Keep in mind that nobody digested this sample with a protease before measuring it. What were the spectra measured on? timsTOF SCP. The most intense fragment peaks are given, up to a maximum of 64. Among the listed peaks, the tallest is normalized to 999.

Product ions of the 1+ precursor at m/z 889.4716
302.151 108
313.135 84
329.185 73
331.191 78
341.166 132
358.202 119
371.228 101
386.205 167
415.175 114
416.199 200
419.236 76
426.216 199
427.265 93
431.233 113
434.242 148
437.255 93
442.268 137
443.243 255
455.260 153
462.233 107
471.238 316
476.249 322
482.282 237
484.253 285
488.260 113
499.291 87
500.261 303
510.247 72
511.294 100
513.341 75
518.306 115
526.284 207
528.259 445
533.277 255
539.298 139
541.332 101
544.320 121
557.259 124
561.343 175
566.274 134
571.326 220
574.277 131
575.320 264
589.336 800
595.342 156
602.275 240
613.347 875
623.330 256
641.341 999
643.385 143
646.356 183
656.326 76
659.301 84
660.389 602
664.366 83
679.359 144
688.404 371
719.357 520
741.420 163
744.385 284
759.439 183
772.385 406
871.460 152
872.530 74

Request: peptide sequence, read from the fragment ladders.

Taking the precursor at m/z 889.4716 with its charge of 1+, we get a neutral mass of 888.464 Da.

y series, reading in from the C-terminus, initial value water plus a proton (19.018):
y? 419.236: +400.218 = a gap of unknown composition
y? 533.277: +114.041 = tentatively N, or G + G
y? 719.357: +186.080 = W
Intact peptide (MH+) less the final y ion: 170.11 = maybe A + V, or G + L/I; order not shown

b ladder, starting at 1.007 for a proton, read from the N-terminus:
b? 471.238: +470.231 = a gap of unknown composition
b? 528.259: +57.021 = G
b? 641.341: +113.082 = L/I
b? 772.385: +131.044 = M
What is left from the last b ion to MH+ less water: 99.08 = V

The steps fix {170.11}W{114.041}GLMV, where a mass stands for residues that they leave open. L is written for L/I.

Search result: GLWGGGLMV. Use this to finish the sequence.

GL weighs 170.106, for the gap of 170.11.
GG weighs 114.043, for the gap of 114.041.
Peptide mass: 888.453 Da (calculated).

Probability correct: 99%
Ion assignments: y4 at 419.236; y6 +GG at 533.277; y7 +W at 719.357; b5 at 471.238; b6 +G at 528.259; b7 +L at 641.341; b8 +M at 772.385; b6-H2O at 510.247; b7-H2O at 623.330; a5 at 443.243; a6 at 500.261; a7 at 613.347; a8 at 744.385; precursor-H2O at 871.460; internal-GLM at 302.151